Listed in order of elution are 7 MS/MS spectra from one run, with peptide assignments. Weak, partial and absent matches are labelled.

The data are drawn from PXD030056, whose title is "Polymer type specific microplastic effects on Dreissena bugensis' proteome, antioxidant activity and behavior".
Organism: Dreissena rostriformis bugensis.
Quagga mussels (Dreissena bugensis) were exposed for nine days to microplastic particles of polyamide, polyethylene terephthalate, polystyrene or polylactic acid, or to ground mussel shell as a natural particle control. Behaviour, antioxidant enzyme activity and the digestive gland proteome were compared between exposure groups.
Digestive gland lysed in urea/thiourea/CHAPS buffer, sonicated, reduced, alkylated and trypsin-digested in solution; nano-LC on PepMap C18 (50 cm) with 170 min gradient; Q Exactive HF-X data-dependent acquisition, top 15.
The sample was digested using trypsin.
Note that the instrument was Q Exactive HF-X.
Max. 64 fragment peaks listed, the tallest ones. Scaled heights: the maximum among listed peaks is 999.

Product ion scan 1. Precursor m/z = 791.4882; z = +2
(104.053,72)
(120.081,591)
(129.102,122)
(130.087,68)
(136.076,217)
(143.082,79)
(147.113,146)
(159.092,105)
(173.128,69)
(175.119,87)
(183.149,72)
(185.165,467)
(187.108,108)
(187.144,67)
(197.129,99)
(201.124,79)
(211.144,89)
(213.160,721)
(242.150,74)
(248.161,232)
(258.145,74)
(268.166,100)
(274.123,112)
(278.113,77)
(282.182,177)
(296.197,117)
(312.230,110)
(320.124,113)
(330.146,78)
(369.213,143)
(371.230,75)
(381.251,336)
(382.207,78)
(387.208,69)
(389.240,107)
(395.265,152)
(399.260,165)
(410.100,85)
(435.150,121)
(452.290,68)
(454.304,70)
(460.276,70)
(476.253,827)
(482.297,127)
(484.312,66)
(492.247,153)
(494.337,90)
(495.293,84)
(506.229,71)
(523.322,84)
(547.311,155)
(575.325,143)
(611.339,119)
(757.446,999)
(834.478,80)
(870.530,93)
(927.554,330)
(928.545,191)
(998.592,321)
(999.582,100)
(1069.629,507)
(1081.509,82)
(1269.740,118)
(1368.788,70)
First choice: IVVSIAAGIPLSAIEK at M+1 0.99
Chemical formula: C73H129N17O21
Backbone bonds with an ion: 12 of 15
Stretches of unproven order: I1-V2, P10-L11, I14-E15
Marked peaks:
(104.053,72) unknown
(120.081,591) unknown
(129.102,122) y1-H2O+
(130.087,68) y1-NH3+
(136.076,217) unknown
(143.082,79) internal-AA
(147.113,146) y1+
(159.092,105) unknown
(173.128,69) internal-SI-CO
(175.119,87) unknown
(183.149,72) internal-IP-CO
(185.165,467) a2+
(187.108,108) internal-VS
(187.144,67) unknown
(197.129,99) unknown
(201.124,79) internal-SI
(211.144,89) internal-IP
(213.160,721) b2+
(242.150,74) internal-AGI
(248.161,232) unknown
(258.145,74) y2-H2O+
(268.166,100) internal-GIP
(274.123,112) unknown
(278.113,77) unknown
(282.182,177) unknown
(296.197,117) unknown
(312.230,110) b3+
(320.124,113) unknown
(330.146,78) unknown
(369.213,143) internal-PLSA
(371.230,75) y3-H2O+
(381.251,336) b4-H2O+
(382.207,78) unknown
(387.208,69) unknown
(389.240,107) y3+
(395.265,152) unknown
(399.260,165) b4+
(410.100,85) unknown
(435.150,121) unknown
(452.290,68) unknown
(454.304,70) unknown
(460.276,70) y4+
(476.253,827) unknown
(482.297,127) internal-PLSAI
(484.312,66) unknown
(492.247,153) unknown
(494.337,90) b5-H2O+
(495.293,84) unknown
(506.229,71) unknown
(523.322,84) unknown
(547.311,155) y5+
(575.325,143) unknown
(611.339,119) internal-PLSAIE
(757.446,999) y7+
(834.478,80) unknown
(870.530,93) y8+
(927.554,330) y9+
(928.545,191) unknown
(998.592,321) y10+
(999.582,100) unknown
(1069.629,507) y11+
(1081.509,82) unknown
(1269.740,118) y13+
(1368.788,70) unknown

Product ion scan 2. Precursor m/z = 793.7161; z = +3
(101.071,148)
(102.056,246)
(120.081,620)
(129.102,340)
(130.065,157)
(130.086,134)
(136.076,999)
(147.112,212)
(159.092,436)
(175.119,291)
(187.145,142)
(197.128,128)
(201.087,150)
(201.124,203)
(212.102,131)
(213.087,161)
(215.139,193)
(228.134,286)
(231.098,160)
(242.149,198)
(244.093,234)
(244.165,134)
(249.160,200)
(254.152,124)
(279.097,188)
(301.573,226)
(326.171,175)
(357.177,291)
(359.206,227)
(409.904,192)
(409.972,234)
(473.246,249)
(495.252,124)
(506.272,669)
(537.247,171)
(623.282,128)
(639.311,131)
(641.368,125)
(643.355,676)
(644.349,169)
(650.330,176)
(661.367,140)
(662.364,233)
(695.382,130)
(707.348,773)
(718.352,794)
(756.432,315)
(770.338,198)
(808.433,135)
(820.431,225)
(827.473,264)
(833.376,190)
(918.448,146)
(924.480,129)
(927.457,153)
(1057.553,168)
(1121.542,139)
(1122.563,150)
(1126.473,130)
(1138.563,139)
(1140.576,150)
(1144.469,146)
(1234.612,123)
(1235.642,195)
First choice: QDLPNAMASSEITEALGLNTM[Oxidation]R at M+1 0.99
Chemical formula: C97H164N28O37S2
Backbone bonds with an ion: 10 of 21
Stretches of unproven order: Q1-D2, P4-A6, A8-A15, T20-M21
Marked peaks:
(101.071,148) a1+
(102.056,246) E immonium
(120.081,620) unknown
(129.102,340) unknown
(130.065,157) unknown
(130.086,134) unknown
(136.076,999) unknown
(147.112,212) unknown
(159.092,436) unknown
(175.119,291) y1+
(187.145,142) unknown
(197.128,128) unknown
(201.087,150) unknown
(201.124,203) unknown
(212.102,131) y3++
(213.087,161) unknown
(215.139,193) unknown
(228.134,286) unknown
(231.098,160) unknown
(242.149,198) unknown
(244.093,234) b2+
(244.165,134) unknown
(249.160,200) unknown
(254.152,124) unknown
(279.097,188) unknown
(301.573,226) unknown
(326.171,175) unknown
(357.177,291) b3+
(359.206,227) y3-CH4SO+
(409.904,192) unknown
(409.972,234) unknown
(473.246,249) y4-CH4SO+
(495.252,124) unknown
(506.272,669) unknown
(537.247,171) y4+
(623.282,128) unknown
(639.311,131) b6+
(641.368,125) unknown
(643.355,676) y6-CH4SO+
(644.349,169) unknown
(650.330,176) y5+
(661.367,140) unknown
(662.364,233) unknown
(695.382,130) unknown
(707.348,773) y6+
(718.352,794) unknown
(756.432,315) y7-CH4SO+
(770.338,198) b7+
(808.433,135) unknown
(820.431,225) y7+
(827.473,264) y8-CH4SO+
(833.376,190) unknown
(918.448,146) unknown
(924.480,129) unknown
(927.457,153) unknown
(1057.553,168) unknown
(1121.542,139) unknown
(1122.563,150) unknown
(1126.473,130) b11-H2O+
(1138.563,139) unknown
(1140.576,150) unknown
(1144.469,146) unknown
(1234.612,123) unknown
(1235.642,195) unknown

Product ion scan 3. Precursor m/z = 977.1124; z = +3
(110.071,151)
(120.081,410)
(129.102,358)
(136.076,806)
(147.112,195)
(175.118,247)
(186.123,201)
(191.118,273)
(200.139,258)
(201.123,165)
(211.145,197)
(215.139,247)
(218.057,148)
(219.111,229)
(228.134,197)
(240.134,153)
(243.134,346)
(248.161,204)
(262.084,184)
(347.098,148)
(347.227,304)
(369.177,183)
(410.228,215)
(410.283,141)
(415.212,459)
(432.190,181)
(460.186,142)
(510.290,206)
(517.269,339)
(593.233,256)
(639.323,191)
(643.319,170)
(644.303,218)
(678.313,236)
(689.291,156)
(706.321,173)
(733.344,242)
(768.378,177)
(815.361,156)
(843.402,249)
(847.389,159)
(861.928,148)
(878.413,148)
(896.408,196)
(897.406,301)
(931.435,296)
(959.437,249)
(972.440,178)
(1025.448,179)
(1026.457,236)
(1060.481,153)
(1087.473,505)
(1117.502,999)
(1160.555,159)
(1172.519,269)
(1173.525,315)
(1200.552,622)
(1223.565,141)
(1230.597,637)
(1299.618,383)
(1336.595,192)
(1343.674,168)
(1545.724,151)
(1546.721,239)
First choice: IEGC[Carbamidomethyl]IAGFDEYM[Oxidation]NLVLDEAEEVHMK at M+1 0.90
Chemical formula: C126H194N30O44S3
Backbone bonds with an ion: 11 of 24
Stretches of unproven order: I1-E2, G3-C4, I5-A6, G7-L14, A19-E20, E21-V22, H23-M24
Marked peaks:
(110.071,151) H immonium
(120.081,410) F immonium
(129.102,358) y1-H2O+
(136.076,806) Y immonium
(147.112,195) y1+
(175.118,247) unknown
(186.123,201) unknown
(191.118,273) unknown
(200.139,258) unknown
(201.123,165) unknown
(211.145,197) unknown
(215.139,247) a2+
(218.057,148) unknown
(219.111,229) unknown
(228.134,197) unknown
(240.134,153) unknown
(243.134,346) b2+
(248.161,204) unknown
(262.084,184) unknown
(347.098,148) internal-EGC[Carbamidomethyl]
(347.227,304) unknown
(369.177,183) unknown
(410.228,215) unknown
(410.283,141) unknown
(415.212,459) y3+
(432.190,181) a4+
(460.186,142) b4+
(510.290,206) unknown
(517.269,339) unknown
(593.233,256) unknown
(639.323,191) unknown
(643.319,170) y5+
(644.303,218) b6+
(678.313,236) unknown
(689.291,156) unknown
(706.321,173) unknown
(733.344,242) unknown
(768.378,177) unknown
(815.361,156) unknown
(843.402,249) y7+
(847.389,159) unknown
(861.928,148) unknown
(878.413,148) unknown
(896.408,196) unknown
(897.406,301) unknown
(931.435,296) unknown
(959.437,249) unknown
(972.440,178) y8+
(1025.448,179) unknown
(1026.457,236) unknown
(1060.481,153) unknown
(1087.473,505) y9+
(1117.502,999) unknown
(1160.555,159) unknown
(1172.519,269) unknown
(1173.525,315) unknown
(1200.552,622) y10+
(1223.565,141) unknown
(1230.597,637) unknown
(1299.618,383) y11+
(1336.595,192) unknown
(1343.674,168) unknown
(1545.724,151) unknown
(1546.721,239) unknown

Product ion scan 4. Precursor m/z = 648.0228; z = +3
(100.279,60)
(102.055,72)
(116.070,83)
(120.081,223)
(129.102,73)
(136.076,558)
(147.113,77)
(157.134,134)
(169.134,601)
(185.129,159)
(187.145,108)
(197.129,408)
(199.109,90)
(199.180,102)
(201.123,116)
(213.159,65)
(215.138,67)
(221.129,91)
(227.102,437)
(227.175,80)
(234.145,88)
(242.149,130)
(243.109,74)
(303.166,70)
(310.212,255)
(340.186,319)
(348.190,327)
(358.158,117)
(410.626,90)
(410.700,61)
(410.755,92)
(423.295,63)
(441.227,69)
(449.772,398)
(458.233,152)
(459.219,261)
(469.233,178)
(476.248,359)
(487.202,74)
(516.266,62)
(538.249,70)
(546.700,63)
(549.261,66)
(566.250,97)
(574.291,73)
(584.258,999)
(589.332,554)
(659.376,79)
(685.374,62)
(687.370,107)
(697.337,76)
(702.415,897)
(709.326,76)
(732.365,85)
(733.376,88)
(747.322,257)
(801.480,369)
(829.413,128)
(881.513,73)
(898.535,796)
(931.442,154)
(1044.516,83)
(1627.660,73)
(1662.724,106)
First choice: none found

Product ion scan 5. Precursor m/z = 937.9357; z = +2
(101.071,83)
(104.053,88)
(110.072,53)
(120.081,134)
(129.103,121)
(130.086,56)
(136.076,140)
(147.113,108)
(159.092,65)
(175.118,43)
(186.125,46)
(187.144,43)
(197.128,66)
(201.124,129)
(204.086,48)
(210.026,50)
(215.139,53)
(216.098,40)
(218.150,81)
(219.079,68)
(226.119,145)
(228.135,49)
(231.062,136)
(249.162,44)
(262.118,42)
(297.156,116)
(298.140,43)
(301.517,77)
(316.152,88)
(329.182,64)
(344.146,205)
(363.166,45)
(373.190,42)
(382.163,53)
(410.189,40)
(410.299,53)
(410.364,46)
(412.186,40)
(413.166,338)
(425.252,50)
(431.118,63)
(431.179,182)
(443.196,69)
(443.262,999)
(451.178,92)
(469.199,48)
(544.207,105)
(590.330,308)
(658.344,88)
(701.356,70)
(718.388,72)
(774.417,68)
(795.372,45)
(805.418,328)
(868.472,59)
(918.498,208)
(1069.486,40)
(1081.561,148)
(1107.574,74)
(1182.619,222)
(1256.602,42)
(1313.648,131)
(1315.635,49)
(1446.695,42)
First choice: DDLSMMTYLSQFPQAK 0.99
Chemical formula: C82H127N19O27S2
Backbone bonds with an ion: 13 of 15
Stretches of unproven order: P13-Q14
Marked peaks:
(101.071,83) Q immonium
(104.053,88) M immonium
(110.072,53) unknown
(120.081,134) F immonium
(129.103,121) y1-H2O+
(130.086,56) y1-NH3+
(136.076,140) Y immonium
(147.113,108) y1+
(159.092,65) unknown
(175.118,43) unknown
(186.125,46) unknown
(187.144,43) unknown
(197.128,66) unknown
(201.124,129) y2-NH3+
(204.086,48) unknown
(210.026,50) unknown
(215.139,53) unknown
(216.098,40) internal-SQ
(218.150,81) y2+
(219.079,68) internal-SM
(226.119,145) internal-PQ
(228.135,49) unknown
(231.062,136) b2+
(249.162,44) unknown
(262.118,42) unknown
(297.156,116) internal-PQA
(298.140,43) unknown
(301.517,77) unknown
(316.152,88) a3+
(329.182,64) y3-NH3+
(344.146,205) b3+
(363.166,45) internal-SQF
(373.190,42) internal-QFP
(382.163,53) unknown
(410.189,40) unknown
(410.299,53) unknown
(410.364,46) unknown
(412.186,40) unknown
(413.166,338) b4-H2O+
(425.252,50) y4-H2O+
(431.118,63) unknown
(431.179,182) b4+
(443.196,69) unknown
(443.262,999) y4+
(451.178,92) unknown
(469.199,48) unknown
(544.207,105) b5-H2O+
(590.330,308) y5+
(658.344,88) unknown
(701.356,70) y6-NH3+
(718.388,72) y6+
(774.417,68) unknown
(795.372,45) unknown
(805.418,328) y7+
(868.472,59) unknown
(918.498,208) y8+
(1069.486,40) unknown
(1081.561,148) y9+
(1107.574,74) unknown
(1182.619,222) y10+
(1256.602,42) unknown
(1313.648,131) y11+
(1315.635,49) unknown
(1446.695,42) unknown

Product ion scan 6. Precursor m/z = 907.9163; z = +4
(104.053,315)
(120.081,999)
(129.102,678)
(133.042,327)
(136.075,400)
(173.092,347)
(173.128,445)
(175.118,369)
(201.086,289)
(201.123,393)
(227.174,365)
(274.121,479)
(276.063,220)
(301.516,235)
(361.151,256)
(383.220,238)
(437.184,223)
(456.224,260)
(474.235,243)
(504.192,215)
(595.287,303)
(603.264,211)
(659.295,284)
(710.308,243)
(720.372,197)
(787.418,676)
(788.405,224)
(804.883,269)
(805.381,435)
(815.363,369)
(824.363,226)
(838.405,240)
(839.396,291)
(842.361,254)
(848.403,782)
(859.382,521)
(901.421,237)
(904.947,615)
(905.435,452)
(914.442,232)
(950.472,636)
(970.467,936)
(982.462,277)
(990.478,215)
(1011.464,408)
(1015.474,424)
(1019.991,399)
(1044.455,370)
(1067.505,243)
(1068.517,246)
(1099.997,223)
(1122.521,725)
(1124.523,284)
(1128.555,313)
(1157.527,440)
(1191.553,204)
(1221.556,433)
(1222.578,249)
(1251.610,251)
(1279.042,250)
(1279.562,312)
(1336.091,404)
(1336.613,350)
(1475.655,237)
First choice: AETSDVANAVLDGADC[Carbamidomethyl]VMLSGETAKGDYPLEC[Carbamidomethyl]LR at M+1 0.80 / AETSDVAN[Deamidated]AVLDGADC[Carbamidomethyl]VMLSGETAKGDYPLEC[Carbamidomethyl]LR 0.10
A deamidated peptide is hard to tell from a heavier isotope of the unmodified one.
Marked peaks (best match):
(104.053,315) M immonium
(120.081,999) unknown
(129.102,678) unknown
(133.042,327) C(cam) immonium
(136.075,400) Y immonium
(173.092,347) a2+
(173.128,445) internal-LS-CO
(175.118,369) y1+
(201.086,289) b2+
(201.123,393) internal-LS
(227.174,365) unknown
(274.121,479) internal-C[Carbamidomethyl]L
(276.063,220) internal-DC[Carbamidomethyl]
(301.516,235) unknown
(361.151,256) unknown
(383.220,238) unknown
(437.184,223) unknown
(456.224,260) unknown
(474.235,243) unknown
(504.192,215) b5+
(595.287,303) unknown
(603.264,211) b6+
(659.295,284) unknown
(710.308,243) unknown
(720.372,197) unknown
(787.418,676) y6+
(788.405,224) unknown
(804.883,269) y14++
(805.381,435) y14++ 13C
(815.363,369) unknown
(824.363,226) unknown
(838.405,240) unknown
(839.396,291) y15-H2O++
(842.361,254) b9-NH3+
(848.403,782) y15++
(859.382,521) b9+
(901.421,237) unknown
(904.947,615) y16++
(905.435,452) unknown
(914.442,232) unknown
(950.472,636) y7+
(970.467,936) y17++
(982.462,277) unknown
(990.478,215) unknown
(1011.464,408) unknown
(1015.474,424) unknown
(1019.991,399) y18++
(1044.455,370) unknown
(1067.505,243) unknown
(1068.517,246) unknown
(1099.997,223) y19++
(1122.521,725) y9+
(1124.523,284) unknown
(1128.555,313) unknown
(1157.527,440) y20++
(1191.553,204) unknown
(1221.556,433) y22++
(1222.578,249) unknown
(1251.610,251) unknown
(1279.042,250) unknown
(1279.562,312) unknown
(1336.091,404) unknown
(1336.613,350) unknown
(1475.655,237) unknown

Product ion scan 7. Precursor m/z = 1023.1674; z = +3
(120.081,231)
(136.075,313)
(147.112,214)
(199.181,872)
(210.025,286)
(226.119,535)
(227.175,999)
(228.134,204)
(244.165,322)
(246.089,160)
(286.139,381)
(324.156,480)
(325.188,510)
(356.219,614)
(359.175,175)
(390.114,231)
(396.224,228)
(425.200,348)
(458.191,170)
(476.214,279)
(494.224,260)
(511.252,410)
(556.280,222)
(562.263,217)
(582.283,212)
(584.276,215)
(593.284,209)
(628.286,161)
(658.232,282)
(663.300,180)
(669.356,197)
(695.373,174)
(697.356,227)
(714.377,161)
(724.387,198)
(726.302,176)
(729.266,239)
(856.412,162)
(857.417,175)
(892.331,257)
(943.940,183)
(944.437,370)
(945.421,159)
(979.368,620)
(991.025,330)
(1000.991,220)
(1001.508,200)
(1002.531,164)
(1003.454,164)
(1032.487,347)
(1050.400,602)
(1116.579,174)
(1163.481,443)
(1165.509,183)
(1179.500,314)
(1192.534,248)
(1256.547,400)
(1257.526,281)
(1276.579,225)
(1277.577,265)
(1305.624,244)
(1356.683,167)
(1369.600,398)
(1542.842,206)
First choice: LLEMNLMSAPQVADAILGNQM[Oxidation]FTHYDK at M+1 0.90
Chemical formula: C134H212N34O42S3
Backbone bonds with an ion: 10 of 26
Stretches of unproven order: M4-L6, M7-A9, P10-I16, G18-F22, Y25-D26
Marked peaks:
(120.081,231) F immonium
(136.075,313) Y immonium
(147.112,214) y1+
(199.181,872) a2+
(210.025,286) unknown
(226.119,535) unknown
(227.175,999) b2+
(228.134,204) unknown
(244.165,322) unknown
(246.089,160) unknown
(286.139,381) internal-VAD
(324.156,480) unknown
(325.188,510) internal-PQV
(356.219,614) b3+
(359.175,175) internal-MNL
(390.114,231) unknown
(396.224,228) internal-APQV
(425.200,348) y3+
(458.191,170) unknown
(476.214,279) unknown
(494.224,260) unknown
(511.252,410) internal-PQVAD
(556.280,222) unknown
(562.263,217) y4+
(582.283,212) internal-PQVADA
(584.276,215) b5-NH3+
(593.284,209) unknown
(628.286,161) unknown
(658.232,282) unknown
(663.300,180) y5+
(669.356,197) unknown
(695.373,174) unknown
(697.356,227) b6-NH3+
(714.377,161) b6+
(724.387,198) unknown
(726.302,176) unknown
(729.266,239) unknown
(856.412,162) unknown
(857.417,175) unknown
(892.331,257) unknown
(943.940,183) unknown
(944.437,370) unknown
(945.421,159) unknown
(979.368,620) unknown
(991.025,330) unknown
(1000.991,220) unknown
(1001.508,200) unknown
(1002.531,164) unknown
(1003.454,164) unknown
(1032.487,347) y18++
(1050.400,602) unknown
(1116.579,174) unknown
(1163.481,443) unknown
(1165.509,183) unknown
(1179.500,314) unknown
(1192.534,248) y10-CH4SO+
(1256.547,400) y10+
(1257.526,281) unknown
(1276.579,225) unknown
(1277.577,265) unknown
(1305.624,244) y11-CH4SO+
(1356.683,167) unknown
(1369.600,398) y11+
(1542.842,206) unknown